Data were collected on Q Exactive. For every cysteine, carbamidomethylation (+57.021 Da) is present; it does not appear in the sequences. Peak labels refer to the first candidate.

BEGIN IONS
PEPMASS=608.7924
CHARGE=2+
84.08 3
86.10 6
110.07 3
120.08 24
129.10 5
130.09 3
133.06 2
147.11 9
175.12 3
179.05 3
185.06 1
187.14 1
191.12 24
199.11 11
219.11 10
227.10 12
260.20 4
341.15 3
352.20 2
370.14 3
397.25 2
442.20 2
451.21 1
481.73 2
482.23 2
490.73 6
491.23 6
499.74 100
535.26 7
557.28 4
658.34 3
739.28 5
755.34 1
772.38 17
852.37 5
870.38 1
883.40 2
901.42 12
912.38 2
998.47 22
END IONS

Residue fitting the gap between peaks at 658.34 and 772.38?
The residue mass of asparagine (N) is 114.04, which matches the gap of 114.04.

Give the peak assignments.
147.11 y1 +K; 260.20 y2 +L; 397.25 y3 +H; 557.28 y4 +C; 658.34 y5 +T; 772.38 y6 +N; 901.42 y7 +E; 451.21 y7^2; 998.47 y8 +P; 499.74 y8^2; 535.26 y9^2 +A; 219.11 b2 +FA; 129.10 y1-H2O; 130.09 y1-NH3; 883.40 y7-H2O; 490.73 y8-H2O^2; 491.23 y8-NH3^2; 191.12 a2; 199.11 internal-PE-CO; 227.10 internal-PE; 341.15 internal-PEN; 739.28 internal-PENTCH; 84.08 imm. K-NH3; 86.10 imm. L/I; 110.07 imm. H; 120.08 imm. F

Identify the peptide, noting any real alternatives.
FAPENTCHLK - 99%

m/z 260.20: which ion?
The signal at m/z 260.20 corresponds to y2, namely the last 2 residues (LK), charge 1+.